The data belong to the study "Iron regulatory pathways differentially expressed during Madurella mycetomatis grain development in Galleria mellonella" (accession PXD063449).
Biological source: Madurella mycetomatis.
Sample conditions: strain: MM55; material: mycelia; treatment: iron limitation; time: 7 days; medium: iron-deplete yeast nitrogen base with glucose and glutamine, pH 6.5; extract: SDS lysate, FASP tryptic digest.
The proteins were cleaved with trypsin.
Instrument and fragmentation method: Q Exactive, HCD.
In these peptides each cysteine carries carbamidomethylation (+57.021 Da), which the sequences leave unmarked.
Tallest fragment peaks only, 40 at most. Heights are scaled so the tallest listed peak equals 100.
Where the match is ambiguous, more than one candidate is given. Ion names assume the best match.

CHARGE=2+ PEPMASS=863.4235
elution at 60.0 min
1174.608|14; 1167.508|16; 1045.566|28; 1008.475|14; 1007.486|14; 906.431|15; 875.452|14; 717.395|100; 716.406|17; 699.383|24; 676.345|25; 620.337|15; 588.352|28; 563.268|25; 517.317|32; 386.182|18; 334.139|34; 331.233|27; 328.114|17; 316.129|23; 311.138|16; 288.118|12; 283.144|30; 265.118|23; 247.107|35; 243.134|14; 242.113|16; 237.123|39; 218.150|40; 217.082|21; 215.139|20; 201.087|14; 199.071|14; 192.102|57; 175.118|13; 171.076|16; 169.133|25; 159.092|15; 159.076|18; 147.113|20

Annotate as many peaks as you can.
{"147.113": "y1 +K", "218.150": "y2 +A", "331.233": "y3 +I", "517.317": "y4 +W", "588.352": "y5 +A", "716.406": "y6 +Q", "1045.566": "y9 +SEI", "1174.608": "y10 +E", "265.118": "b2 +YT", "699.383": "y6-NH3", "247.107": "b2-H2O", "334.139": "b3-H2O", "237.123": "a2", "288.118": "int. SAE", "386.182": "int. QAW", "159.092": "W immonium"}

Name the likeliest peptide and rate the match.
YTSAEESEIQAWIAK
Certainty: firm